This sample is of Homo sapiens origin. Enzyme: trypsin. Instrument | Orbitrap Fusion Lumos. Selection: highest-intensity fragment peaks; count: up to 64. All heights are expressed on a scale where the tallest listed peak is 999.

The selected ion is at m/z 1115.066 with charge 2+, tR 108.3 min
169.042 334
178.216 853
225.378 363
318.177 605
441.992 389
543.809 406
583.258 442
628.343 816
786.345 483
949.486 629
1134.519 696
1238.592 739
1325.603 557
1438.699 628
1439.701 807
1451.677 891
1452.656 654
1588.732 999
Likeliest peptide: FALPVLHGFITMHSC(+57.02)SINGK
Probability: 90%
Next best: n/a
Intensity explained: 38% | Observed mass: 2228.117 Da | Order taken from the database: F1-L3, P4-L6, G8-I10, T11-I17, N18-K20
Assigned peaks:
mz,ion
318.177,y3
786.345,y14-NH3^2+
949.486,y17^2+
1134.519,y10
1451.677,y13
1588.732,y14